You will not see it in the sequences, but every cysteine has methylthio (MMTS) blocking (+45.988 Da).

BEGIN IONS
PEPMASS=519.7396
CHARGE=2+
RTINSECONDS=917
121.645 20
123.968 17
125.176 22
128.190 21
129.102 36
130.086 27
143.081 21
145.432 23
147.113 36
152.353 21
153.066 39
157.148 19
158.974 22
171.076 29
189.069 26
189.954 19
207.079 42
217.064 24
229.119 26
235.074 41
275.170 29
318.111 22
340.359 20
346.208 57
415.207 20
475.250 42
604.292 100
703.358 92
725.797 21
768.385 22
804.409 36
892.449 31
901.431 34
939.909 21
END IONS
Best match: M[Oxidation]STVEEAQK
How sure: 99%
Modified residues: oxidation on M1 | Elemental formula: C41H71N11O18S | Precursor mass error: -5.1 ppm | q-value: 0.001 | From protein: RRM domain-containing protein (Mp_3g24820, A0AAF6B4H0) | Location: 133-141 | Measured neutral mass: 1037.465 Da | Termini: one end was not made by the enzyme | Residues whose order the peaks leave open: M1-S2
Assignments: y1-H2O (129.102); y1-NH3 (130.086); y1 (147.113); b2-CH4SO (171.076); a2 (207.079); b2-H2O (217.064); int. VE (229.119); b2 (235.074); y2 (275.170); b3-H2O (318.111); y3 (346.208); y4 (475.250); y5 (604.292); y6 (703.358); y7 (804.409)

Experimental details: The analysed material came from Marchantia polymorpha. The sample was digested using trypsin. Tandem mass spectra were obtained on Orbitrap Exploris 480 by means of HCD fragmentation.